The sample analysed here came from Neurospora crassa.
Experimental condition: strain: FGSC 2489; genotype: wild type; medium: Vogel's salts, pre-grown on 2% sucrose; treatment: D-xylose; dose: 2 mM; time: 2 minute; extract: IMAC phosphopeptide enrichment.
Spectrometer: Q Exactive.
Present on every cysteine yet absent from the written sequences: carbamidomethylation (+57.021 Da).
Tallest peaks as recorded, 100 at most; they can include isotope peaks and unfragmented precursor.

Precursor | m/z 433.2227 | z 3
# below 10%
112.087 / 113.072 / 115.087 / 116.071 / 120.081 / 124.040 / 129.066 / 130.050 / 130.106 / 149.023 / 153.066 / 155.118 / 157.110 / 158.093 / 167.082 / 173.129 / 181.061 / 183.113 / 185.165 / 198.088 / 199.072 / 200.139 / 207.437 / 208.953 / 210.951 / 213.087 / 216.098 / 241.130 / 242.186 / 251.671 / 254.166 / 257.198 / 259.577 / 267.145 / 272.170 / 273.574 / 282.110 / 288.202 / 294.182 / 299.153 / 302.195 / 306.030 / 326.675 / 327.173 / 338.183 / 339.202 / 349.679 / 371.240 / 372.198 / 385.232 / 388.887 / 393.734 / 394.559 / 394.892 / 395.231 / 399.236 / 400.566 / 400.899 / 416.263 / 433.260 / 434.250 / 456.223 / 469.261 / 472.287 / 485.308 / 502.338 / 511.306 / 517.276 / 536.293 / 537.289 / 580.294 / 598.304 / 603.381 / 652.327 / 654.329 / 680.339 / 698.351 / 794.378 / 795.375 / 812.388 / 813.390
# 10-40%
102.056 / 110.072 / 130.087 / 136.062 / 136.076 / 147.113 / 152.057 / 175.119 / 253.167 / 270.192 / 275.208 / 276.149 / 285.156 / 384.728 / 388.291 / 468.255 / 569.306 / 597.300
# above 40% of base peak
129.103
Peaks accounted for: y1 at 147.113; y2 at 275.208; y3 at 388.291; y4 at 502.338; y4²⁺ at 251.671; y5 at 603.381; y5²⁺ at 302.195; b2 at 270.192; b3 at 399.236; y1-H2O at 129.103; y1-NH3 at 130.087; y2-H2O at 257.198; y4-NH3 at 485.308; b2-NH3 at 253.167; b4-H3PO4 at 468.255; b5-H3PO4 at 597.300; b5-H3PO4²⁺ at 299.153; b6-H3PO4 at 698.351; b6-H3PO4²⁺ at 349.679; b7-H3PO4 at 812.388; a3 at 371.240; parent-H3PO4³⁺ at 400.566; immonium E at 102.056; immonium R-NH3 at 112.087; y1-H2O 13C at 130.106; b2-NH3 13C at 254.166; parent-H3PO4³⁺ 13C at 400.899; b4-H3PO4 13C at 469.261; b5-H3PO4 13C at 598.304; b7-H3PO4 13C at 813.390
Ranked matches:
- LRES(ph)ETNLKK (99%)
Formula: C51H93N16O21P | Monoisotopic mass: 1296.6439 Da | Cleavages seen: 7 of 9 | Precursor neutral mass: 1296.646 Da